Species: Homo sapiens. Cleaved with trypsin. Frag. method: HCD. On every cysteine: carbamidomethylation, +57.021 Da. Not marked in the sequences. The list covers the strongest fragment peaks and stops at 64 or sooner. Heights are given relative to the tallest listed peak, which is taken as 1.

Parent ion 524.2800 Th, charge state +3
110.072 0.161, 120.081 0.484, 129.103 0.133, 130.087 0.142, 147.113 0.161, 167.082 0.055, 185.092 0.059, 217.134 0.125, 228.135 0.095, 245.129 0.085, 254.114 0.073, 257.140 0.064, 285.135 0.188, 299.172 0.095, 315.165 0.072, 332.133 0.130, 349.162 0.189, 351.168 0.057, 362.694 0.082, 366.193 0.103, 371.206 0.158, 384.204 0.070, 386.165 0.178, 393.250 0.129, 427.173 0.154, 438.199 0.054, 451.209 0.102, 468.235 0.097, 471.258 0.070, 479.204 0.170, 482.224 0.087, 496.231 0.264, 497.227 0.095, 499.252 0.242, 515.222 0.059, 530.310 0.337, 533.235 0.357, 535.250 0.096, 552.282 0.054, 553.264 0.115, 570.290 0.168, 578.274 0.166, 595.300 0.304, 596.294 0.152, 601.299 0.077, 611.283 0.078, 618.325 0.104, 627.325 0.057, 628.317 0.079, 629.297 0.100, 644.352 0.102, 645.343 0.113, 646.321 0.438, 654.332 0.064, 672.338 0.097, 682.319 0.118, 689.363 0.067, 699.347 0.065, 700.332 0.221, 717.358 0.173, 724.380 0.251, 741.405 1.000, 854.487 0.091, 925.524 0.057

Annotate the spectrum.
147.113 [y1], 393.250 [y3], 530.310 [y4], 644.352 [y5], 741.405 [y6], 371.206 [y6²⁺], 854.487 [y7], 925.524 [y8], 245.129 [b2], 533.235 [b5], 646.321 [b6], 717.358 [b7], 129.103 [y1-H2O], 130.087 [y1-NH3], 627.325 [y5-NH3], 724.380 [y6-NH3], 362.694 [y6-NH3²⁺], 515.222 [b5-H2O], 629.297 [b6-NH3], 699.347 [b7-H2O], 700.332 [b7-NH3], 654.332 [b12-H2O²⁺], 217.134 [a2], 618.325 [a6], 689.363 [a7], 167.082 [internal PS-H2O], 185.092 [internal PS], 228.135 [internal NL], 257.140 [internal HF-CO], 285.135 [internal HF], 299.172 [internal NLA], 315.165 [internal SNL], 349.162 [internal PNH], 384.204 [internal HFV], 386.165 [internal PSSN], 496.231 [internal PNHF], 499.252 [internal PSSNL], 570.290 [internal PSSNLA], 595.300 [internal PNHFV], 110.072 [imm H], 120.081 [imm F]

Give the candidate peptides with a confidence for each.
FPSSNLAIPNHFVK
Estimated confidence: 90%
Competing matches: none close

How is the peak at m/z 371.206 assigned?
m/z 371.206 is y6²⁺: the last 6 residues (PNHFVK), charge 2+.